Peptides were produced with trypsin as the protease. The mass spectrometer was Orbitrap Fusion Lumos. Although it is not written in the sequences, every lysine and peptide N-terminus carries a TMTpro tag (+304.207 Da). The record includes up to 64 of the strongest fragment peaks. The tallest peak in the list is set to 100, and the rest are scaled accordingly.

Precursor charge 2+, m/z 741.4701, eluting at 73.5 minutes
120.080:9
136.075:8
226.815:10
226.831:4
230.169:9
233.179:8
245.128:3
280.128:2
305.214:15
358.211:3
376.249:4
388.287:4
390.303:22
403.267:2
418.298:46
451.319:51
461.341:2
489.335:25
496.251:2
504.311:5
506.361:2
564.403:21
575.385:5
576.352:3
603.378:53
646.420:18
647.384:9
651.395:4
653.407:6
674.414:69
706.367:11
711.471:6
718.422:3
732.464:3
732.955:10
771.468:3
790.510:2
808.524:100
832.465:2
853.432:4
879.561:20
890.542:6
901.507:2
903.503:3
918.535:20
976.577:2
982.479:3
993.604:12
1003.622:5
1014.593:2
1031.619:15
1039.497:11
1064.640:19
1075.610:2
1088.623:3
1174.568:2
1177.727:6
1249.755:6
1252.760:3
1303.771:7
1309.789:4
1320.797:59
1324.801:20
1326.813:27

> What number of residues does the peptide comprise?
Length: 8 residues.

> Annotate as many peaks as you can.
120.080 -> immonium F, 245.128 -> PF internal, 305.214 -> intact tag, 358.211 -> PFI internal, 390.303 -> a1, 418.298 -> b1, 451.319 -> y1, 461.341 -> a2, 489.335 -> b2, 564.403 -> y2, 575.385 -> a3, 603.378 -> b3, 646.420 -> a4, 674.414 -> b4, 711.471 -> y3, 732.464 -> prec-H2O^2+, 732.955 -> prec-NH3^2+, 771.468 -> b5, 790.510 -> y4-H2O, 808.524 -> y4, 879.561 -> y5, 890.542 -> a6, 901.507 -> b6-NH3, 918.535 -> b6, 976.577 -> y6-NH3, 993.604 -> y6, 1003.622 -> a7, 1014.593 -> b7-NH3, 1031.619 -> b7, 1064.640 -> y7

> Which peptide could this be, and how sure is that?
LANAPFIK [high]
Likely co-fragmented peptide: AQSDFEGYFGG, charge 2, m/z 741.35; its peaks: 280.128 -> y3, 504.311 -> b2, 706.367 -> b4, 853.432 -> b5, 982.479 -> b6, 1039.497 -> b7